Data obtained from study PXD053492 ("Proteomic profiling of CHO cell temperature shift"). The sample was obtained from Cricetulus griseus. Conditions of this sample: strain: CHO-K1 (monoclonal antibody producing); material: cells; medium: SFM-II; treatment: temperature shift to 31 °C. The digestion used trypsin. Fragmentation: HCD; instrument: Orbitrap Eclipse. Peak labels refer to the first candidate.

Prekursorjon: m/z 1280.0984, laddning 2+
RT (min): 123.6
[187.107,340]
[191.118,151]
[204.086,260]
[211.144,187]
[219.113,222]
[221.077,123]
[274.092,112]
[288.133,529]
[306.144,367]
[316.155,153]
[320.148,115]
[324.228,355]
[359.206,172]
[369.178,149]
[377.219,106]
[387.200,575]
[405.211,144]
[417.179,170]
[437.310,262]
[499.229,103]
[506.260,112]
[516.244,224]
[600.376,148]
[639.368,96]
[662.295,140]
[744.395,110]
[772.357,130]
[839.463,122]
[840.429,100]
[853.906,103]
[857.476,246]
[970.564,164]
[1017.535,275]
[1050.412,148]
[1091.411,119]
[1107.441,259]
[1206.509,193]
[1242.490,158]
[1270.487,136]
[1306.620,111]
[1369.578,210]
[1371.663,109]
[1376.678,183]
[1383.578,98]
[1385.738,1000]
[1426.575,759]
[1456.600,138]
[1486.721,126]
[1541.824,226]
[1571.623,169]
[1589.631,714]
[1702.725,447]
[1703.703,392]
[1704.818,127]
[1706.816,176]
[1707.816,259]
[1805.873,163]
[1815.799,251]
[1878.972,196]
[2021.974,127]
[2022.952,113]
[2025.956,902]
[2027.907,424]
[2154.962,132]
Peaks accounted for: 221.077: y2 +SD | 320.148: y3 +V | 1091.411: y10 | 1426.575: y13 +PTH | 1589.631: y14 +Y | 1702.725: y15 +I | 1815.799: y16 +L | 2025.956: y18 +PL | 2154.962: y19 +E | 219.113: b2 +AF | 306.144: b3 +S | 405.211: b4 +V | 744.395: b7 +EPL | 857.476: b8 +L | 970.564: b9 +I | 1571.623: y14-H2O | 288.133: b3-H2O | 387.200: b4-H2O | 516.244: b5-H2O | 839.463: b8-H2O | 191.118: a2 | 377.219: a4 | 187.107: SV internal | 211.144: PL internal | 324.228: PLL internal | 437.310: PLLI internal | 499.229: YPTH internal | 600.376: PLLIY internal
Peptide: AFSVEPLLIYPTHYTGDDGYVSD [0.99]
Theoretical neutral mass: 2558.1853 Da
Mass error: -1.2 ppm
Share of listed intensity explained: 53%
Backbone bonds with an ion: 11 of 22
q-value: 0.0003
Precursor neutral mass: 2558.182 Da
Termini: one end was not made by the enzyme
Order taken from the database: A1-F2, P6-L7, P11-H13, Y14-Y20, S22-D23